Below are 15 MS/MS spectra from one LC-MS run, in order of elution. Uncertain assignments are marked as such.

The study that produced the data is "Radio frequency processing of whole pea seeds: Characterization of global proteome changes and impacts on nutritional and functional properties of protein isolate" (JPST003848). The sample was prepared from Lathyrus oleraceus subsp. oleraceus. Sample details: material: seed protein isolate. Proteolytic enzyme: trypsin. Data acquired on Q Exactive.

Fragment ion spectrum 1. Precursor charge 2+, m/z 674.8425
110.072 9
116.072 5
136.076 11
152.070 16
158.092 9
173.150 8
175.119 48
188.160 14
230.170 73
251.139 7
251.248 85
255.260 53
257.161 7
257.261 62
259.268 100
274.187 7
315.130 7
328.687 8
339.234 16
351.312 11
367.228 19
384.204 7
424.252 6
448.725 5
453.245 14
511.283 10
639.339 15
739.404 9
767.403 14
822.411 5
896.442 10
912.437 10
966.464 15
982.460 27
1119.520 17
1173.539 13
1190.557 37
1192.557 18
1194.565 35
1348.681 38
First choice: not identified
Precursor neutral mass: 1347.670 Da

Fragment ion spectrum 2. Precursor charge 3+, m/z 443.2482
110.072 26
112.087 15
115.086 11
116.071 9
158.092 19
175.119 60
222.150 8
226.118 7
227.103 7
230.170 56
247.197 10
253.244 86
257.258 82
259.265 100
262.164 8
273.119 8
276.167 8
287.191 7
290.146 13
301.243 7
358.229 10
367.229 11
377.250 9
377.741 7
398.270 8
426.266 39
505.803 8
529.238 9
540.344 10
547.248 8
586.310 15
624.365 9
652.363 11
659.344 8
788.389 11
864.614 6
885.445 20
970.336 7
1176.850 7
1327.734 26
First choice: [TMT6plex]-GRPQ[Deamidated]LQQDR
ID confidence: likely, 70%
Close rivals: [TMT6plex]-GRPQLQQ[Deamidated]DR, unlikely, 15%; [TMT6plex]-GRPQLQ[Deamidated]QDR, unlikely, 10%
The fragments leave the site open.
Protein's organism: Pisum sativum
Precursor neutral mass: 1326.723 Da
Marked peaks (top candidate):
  175.119 y1
  230.170 cleaved tag
  426.266 b2-NH3
  1327.734 prec
  885.445 y7
  158.092 y1-NH3
  112.087 immonium R-NH3
  290.146 y2
  788.389 y6
  652.363 b4-NH3
  540.344 b3
  529.238 y4-NH3
  659.344 y5
  222.150 b2++
  273.119 y2-NH3
  262.164 b3-NH3++
  287.191 b1

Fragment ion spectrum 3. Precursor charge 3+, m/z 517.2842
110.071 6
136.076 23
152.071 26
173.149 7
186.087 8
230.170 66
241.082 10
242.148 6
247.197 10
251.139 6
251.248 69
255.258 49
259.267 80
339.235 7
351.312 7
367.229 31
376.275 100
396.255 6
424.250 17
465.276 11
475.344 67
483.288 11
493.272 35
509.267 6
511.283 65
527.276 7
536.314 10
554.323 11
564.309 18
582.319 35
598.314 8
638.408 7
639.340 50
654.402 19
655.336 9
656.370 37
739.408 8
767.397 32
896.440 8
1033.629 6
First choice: no reliable match
Precursor neutral mass: 1548.831 Da

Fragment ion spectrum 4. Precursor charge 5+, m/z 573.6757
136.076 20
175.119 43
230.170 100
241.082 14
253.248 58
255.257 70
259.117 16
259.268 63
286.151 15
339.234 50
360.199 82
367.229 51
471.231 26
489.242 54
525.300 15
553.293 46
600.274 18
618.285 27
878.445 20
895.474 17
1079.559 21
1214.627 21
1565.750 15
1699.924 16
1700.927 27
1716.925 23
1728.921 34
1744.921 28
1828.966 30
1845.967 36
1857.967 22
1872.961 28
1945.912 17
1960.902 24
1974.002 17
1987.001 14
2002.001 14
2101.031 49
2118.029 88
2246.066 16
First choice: unidentified
Precursor neutral mass: 2863.342 Da

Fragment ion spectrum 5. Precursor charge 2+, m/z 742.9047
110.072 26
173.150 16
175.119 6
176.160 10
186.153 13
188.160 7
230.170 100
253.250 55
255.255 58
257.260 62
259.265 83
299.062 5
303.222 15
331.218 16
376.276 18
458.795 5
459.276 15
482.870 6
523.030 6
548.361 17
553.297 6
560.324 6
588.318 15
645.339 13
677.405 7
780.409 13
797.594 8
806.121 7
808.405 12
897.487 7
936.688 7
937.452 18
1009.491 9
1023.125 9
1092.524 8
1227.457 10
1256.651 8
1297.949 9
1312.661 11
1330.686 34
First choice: [TMT6plex]-TQQ[Deamidated]GYEATK[TMT6plex]
ID confidence: confident, 98%
Theoretical neutral mass: 1483.7924 Da
Bond coverage: 7 of 8
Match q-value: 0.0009
Protein's organism: Pisum sativum
Precursor neutral mass: 1483.795 Da
Marked peaks:
  230.170 cleaved tag
  937.452 b6
  376.276 y1
  548.361 y3
  331.218 b1
  459.276 b2
  588.318 b3
  303.222 a1
  780.409 a5
  645.339 b4
  808.405 b5
  677.405 y4
  897.487 y6
  560.324 a3

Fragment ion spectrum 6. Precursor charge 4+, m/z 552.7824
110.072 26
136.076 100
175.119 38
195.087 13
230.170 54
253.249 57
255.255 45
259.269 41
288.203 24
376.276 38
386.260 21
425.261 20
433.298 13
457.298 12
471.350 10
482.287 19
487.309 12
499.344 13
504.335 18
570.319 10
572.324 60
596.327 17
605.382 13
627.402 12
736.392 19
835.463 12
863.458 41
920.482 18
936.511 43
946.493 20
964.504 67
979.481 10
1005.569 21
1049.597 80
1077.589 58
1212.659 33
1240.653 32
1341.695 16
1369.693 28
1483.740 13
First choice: [TMT6plex]-SNRFQ[Deamidated]TLYENENGHIR
ID confidence: likely, 65%
Close rivals: [TMT6plex]-SN[Deamidated]RFQTLYENENGHIR, unlikely, 30%
The fragments leave the site open.
Precursor neutral mass: 2207.100 Da
Marked peaks (top candidate):
  136.076 immonium Y
  1049.597 a7
  964.504 b6
  1077.589 b7
  230.170 cleaved tag
  936.511 a6
  863.458 b5
  175.119 y1
  1212.659 a8
  1240.653 b8
  1369.693 b9
  110.072 immonium H
  288.203 y2
  425.261 y3
  946.493 b6-H2O
  482.287 y4
  596.327 y5
  1341.695 a9
  195.087 int(GH)
  1483.740 b10
  835.463 a5
  570.319 b3-NH3

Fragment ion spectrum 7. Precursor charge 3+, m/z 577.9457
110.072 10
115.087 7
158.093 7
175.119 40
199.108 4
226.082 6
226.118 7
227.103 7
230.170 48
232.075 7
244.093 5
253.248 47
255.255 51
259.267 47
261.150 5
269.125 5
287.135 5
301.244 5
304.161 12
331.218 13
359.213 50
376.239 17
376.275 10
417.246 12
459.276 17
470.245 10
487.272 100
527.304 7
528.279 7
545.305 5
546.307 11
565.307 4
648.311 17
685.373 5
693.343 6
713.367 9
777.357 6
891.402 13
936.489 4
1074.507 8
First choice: [+229.1629]-EQPEQNECQLER
ID confidence: probable, 90%
Protein's organism: Pisum sativum
Precursor neutral mass: 1730.815 Da
Marked peaks:
  487.272 b2
  359.213 b1
  230.170 cleaved tag
  175.119 y1
  459.276 a2
  648.311 y5
  331.218 a1
  891.402 y7
  417.246 y3
  304.161 y2
  470.245 b2-NH3
  713.367 b4
  158.093 y1-NH3
  226.118 int(QP)
  528.279 y4-NH3
  232.075 int(CQ)
  227.103 int(PE)
  226.082 int(NE-H2O)
  777.357 y6
  244.093 int(NE)
  287.135 y2-NH3
  685.373 a4
  545.305 y4
  199.108 int(PE-CO)

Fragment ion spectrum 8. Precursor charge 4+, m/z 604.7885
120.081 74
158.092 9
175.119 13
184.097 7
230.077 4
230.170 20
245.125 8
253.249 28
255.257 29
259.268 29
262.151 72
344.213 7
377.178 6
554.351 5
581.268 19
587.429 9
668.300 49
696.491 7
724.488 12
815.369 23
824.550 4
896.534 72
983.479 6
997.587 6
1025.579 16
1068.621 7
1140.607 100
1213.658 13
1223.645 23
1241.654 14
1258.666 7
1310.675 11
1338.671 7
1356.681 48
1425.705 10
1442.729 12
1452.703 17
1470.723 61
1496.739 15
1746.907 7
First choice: [TMT6plex]-K[TMT6plex]HGDEDTN[Deamidated]NMFSGFDSR
ID confidence: possible, 60%
Close rivals: [TMT6plex]-K[TMT6plex]HGDEDTNN[Deamidated]MFSGFDSR, unlikely, 30%; [TMT6plex]-K[TMT6plex]HGDEDTNNMFSGFDSR with an M+1 precursor, unlikely, 5%
Protein's organism: Pisum sativum
Precursor neutral mass: 2415.125 Da
Marked peaks (top candidate):
  1140.607 b6
  120.081 immonium F
  262.151 y2
  896.534 b4
  1470.723 b9
  668.300 y6
  1356.681 b8
  1223.645 b7-H2O
  815.369 y7
  230.170 cleaved tag
  581.268 y5
  1452.703 b9-H2O
  1025.579 b5
  1241.654 b7
  1213.658 a7
  175.119 y1
  1442.729 a9
  724.488 b2
  587.429 b1
  158.092 y1-NH3
  245.125 y2-NH3
  1338.671 b8-H2O
  696.491 a2
  997.587 a5
  377.178 y3
  230.077 int(N[Deamidated]N)

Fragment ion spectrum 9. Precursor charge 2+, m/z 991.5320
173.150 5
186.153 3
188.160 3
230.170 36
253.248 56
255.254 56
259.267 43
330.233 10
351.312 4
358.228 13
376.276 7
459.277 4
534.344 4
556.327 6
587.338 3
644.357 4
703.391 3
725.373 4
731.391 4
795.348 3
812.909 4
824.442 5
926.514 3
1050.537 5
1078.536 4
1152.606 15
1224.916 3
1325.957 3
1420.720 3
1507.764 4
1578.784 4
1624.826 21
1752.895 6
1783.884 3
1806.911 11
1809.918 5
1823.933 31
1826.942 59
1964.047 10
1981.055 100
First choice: [TMT6plex]-QTQGSVPEQLESAK[TMT6plex] with a sodium ion in place of a proton (+21.982 Da) (unlocalised)
ID confidence: probable, 90%
Protein's organism: Pisum sativum
Precursor neutral mass: 1981.049 Da
Marked peaks:
  230.170 cleaved tag
  1624.826 y13
  1152.606 y8
  358.228 b1
  330.233 a1
  376.276 y1
  1050.537 a8
  644.357 b4
  1078.536 b8
  534.344 y3
  731.391 b5
  459.277 b2
  587.338 b3
  703.391 a5

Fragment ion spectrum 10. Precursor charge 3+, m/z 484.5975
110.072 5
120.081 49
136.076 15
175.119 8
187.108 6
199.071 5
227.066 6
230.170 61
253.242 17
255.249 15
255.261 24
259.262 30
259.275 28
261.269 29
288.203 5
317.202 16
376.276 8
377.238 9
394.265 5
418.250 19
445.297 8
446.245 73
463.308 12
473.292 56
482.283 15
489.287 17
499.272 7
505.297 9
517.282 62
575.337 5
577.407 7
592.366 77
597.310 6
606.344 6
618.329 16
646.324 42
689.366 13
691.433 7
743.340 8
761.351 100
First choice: [TMT6plex]-SEAEDVFS[Dehydrated]K[TMT6plex]
ID confidence: likely, 80%
Precursor neutral mass: 1450.771 Da
Marked peaks:
  761.351 b5
  592.366 y3
  446.245 b2
  517.282 b3
  230.170 cleaved tag
  120.081 immonium F
  646.324 b4
  418.250 a2
  489.287 a3
  317.202 b1
  618.329 a4
  376.276 y1
  743.340 b5-H2O
  445.297 y2
  691.433 y4
  499.272 b3-H2O
  575.337 y3-NH3

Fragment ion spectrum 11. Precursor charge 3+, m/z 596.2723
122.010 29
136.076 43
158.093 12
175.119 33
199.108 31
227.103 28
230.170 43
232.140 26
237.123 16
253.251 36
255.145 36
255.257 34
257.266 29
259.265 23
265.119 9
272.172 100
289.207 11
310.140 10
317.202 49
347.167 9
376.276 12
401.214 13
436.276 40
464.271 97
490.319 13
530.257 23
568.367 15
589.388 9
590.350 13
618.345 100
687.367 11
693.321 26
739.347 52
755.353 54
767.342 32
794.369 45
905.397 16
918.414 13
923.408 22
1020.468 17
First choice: [+229.1629]-SFPGC[+45.9877]PETYEEPR
ID confidence: probable, 90%
Precursor neutral mass: 1785.795 Da
Marked peaks:
  618.345 b4
  272.172 y2
  464.271 b2
  739.347 a5
  317.202 b1
  794.369 y6
  230.170 cleaved tag
  136.076 immonium Y
  436.276 a2
  255.145 y2-NH3
  175.119 y1
  767.342 b5
  199.108 int(PE-CO)
  227.103 int(PE)
  693.321 y5
  530.257 y4
  923.408 y7
  1020.468 y8
  237.123 int(TY-CO)
  905.397 y7-H2O
  401.214 y3
  590.350 a4
  158.093 y1-NH3
  289.207 a1
  265.119 int(TY)
  347.167 y5++

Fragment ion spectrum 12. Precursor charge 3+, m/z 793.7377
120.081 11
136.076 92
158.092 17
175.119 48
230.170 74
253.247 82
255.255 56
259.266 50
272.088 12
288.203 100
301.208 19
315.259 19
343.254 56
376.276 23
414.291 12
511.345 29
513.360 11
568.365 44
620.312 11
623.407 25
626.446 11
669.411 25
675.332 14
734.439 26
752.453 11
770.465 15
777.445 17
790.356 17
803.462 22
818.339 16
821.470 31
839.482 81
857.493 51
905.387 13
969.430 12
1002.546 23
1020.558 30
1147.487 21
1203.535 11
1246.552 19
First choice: [TMT6plex]-IPAGTTSYLVNQDDEED[Methyl]LR
ID confidence: unlikely, 25%
Close rivals: [TMT6plex]-IPAGTTSYLVNQDDEE[Methyl]DLR, unlikely, 20%; [TMT6plex]-LPAGTTSYLVNQDDEE[Methyl]DLR, unlikely, 20%; [TMT6plex]-IPAGTTSYLVNQDDE[Methyl]EDLR, unlikely, 20%
Precursor neutral mass: 2378.191 Da
Marked peaks (top candidate):
  288.203 y2
  136.076 immonium Y
  839.482 b7-H2O
  230.170 cleaved tag
  343.254 b1
  857.493 b7
  175.119 y1
  568.365 b4
  1020.558 b8
  511.345 b3
  669.411 b5
  1002.546 b8-H2O
  1147.487 y9
  1246.552 y10
  315.259 a1
  158.092 y1-NH3
  790.356 y6
  770.465 b6
  675.332 y5
  905.387 y7
  752.453 b6-H2O

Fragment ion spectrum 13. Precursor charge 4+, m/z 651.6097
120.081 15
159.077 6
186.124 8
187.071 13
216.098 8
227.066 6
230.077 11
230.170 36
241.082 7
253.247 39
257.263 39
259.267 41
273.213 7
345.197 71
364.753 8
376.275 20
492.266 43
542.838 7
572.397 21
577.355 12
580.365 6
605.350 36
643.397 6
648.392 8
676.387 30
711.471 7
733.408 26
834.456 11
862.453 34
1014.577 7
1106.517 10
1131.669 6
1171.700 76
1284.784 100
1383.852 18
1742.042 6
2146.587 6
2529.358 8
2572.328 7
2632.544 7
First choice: [TMT6plex]-N[Deamidated]FLAGEEDNVISQVERPVK[TMT6plex]
ID confidence: confident, 99%
Theoretical neutral mass: 2602.4008 Da
Bond coverage: 14 of 18
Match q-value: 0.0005
Precursor neutral mass: 2602.410 Da
Marked peaks:
  1284.784 y9
  1171.700 y8
  345.197 b1
  492.266 b2
  230.170 cleaved tag
  605.350 b3
  862.453 b6
  676.387 b4
  733.408 b5
  572.397 y3
  376.275 y1
  1383.852 y10
  120.081 immonium F
  187.071 int(GE)
  577.355 a3
  834.456 a6
  230.077 int(DN)
  1106.517 b8
  648.392 a4
  364.753 y4++
  216.098 int(SQ)
  542.838 y7++
  711.471 y4-NH3
  159.077 int(GE-CO)

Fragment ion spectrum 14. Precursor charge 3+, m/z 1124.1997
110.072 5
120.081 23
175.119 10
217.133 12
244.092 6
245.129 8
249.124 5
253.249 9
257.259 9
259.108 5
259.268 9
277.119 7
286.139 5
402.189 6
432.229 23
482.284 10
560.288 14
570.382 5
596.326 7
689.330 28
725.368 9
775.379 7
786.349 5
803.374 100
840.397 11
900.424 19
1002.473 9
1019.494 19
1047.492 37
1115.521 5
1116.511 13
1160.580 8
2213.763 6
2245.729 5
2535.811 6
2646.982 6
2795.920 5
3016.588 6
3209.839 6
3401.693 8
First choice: [TMT6plex]-SDQENPFIFESNQFQTLFEN[Deamidated]ENGHIR
ID confidence: probable, 95%
Theoretical neutral mass: 3369.5741 Da
Bond coverage: 13 of 25
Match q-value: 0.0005
Protein's organism: Pisum sativum
Precursor neutral mass: 3369.577 Da
Marked peaks:
  803.374 b5
  1047.492 b7
  689.330 b4
  120.081 immonium F
  432.229 b2
  1019.494 a7
  900.424 b6
  560.288 b3
  1116.511 y9
  217.133 int(PF-CO)
  840.397 y7
  482.284 y4
  175.119 y1
  725.368 y6
  1160.580 b8
  245.129 int(PF)
  775.379 a5
  596.326 y5
  277.119 int(FE)
  244.092 int(DQ)
  249.124 int(FE-CO)
  259.108 int(FE-H2O)
  110.072 immonium H
  786.349 b5-NH3

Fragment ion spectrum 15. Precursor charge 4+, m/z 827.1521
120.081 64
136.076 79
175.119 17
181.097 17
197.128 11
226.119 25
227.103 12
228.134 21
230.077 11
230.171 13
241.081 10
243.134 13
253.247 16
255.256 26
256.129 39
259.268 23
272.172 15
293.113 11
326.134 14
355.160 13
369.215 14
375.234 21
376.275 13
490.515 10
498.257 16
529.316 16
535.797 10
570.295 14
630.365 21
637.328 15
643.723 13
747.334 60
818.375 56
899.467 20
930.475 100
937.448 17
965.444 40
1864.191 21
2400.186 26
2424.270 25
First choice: [TMT6plex]-ESADDAFYELQNPQEQIQAYVFDVTR
ID confidence: probable, 90%
Theoretical neutral mass: 3304.5727 Da
Bond coverage: 7 of 25
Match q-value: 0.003
Protein's organism: Pisum sativum
Precursor neutral mass: 3304.579 Da
Marked peaks:
  136.076 immonium Y
  120.081 immonium F
  747.334 b5
  818.375 b6
  965.444 b7
  375.234 y3
  899.467 y7
  937.448 a7
  175.119 y1
  637.328 y5
  230.171 cleaved tag
  355.160 int(PQE)